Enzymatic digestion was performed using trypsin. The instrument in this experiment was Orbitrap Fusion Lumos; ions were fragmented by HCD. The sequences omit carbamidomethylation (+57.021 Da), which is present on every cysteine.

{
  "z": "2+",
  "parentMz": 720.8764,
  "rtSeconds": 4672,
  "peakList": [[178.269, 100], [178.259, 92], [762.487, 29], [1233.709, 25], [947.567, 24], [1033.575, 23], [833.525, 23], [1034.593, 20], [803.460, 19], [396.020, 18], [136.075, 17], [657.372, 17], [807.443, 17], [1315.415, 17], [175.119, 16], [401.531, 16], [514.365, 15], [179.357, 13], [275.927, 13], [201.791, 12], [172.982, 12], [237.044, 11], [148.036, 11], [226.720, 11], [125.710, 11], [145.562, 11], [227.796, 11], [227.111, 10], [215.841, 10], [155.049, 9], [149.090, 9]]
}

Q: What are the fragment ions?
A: 762.487 is y6 | 947.567 is y8 | 833.525 is y7 | 1034.593 is y9 | 175.119 is y1 | 514.365 is y4

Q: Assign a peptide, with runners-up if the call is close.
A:
  GSFDSNAFTLLLR, 99%

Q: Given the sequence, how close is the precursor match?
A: The deviation from the calculated m/z of 720.8777 is -1.8 ppm.

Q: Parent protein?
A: COMM domain-containing protein 3 (COMMD3, A0A2I3MHN1, Papio anubis), residues 18 to 30.

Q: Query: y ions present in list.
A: y1, y4, y6, y7, y8 and y9.

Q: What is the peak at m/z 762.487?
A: Assignment for m/z 762.487: y6, i.e. the last 6 residues (FTLLLR), charge 1+.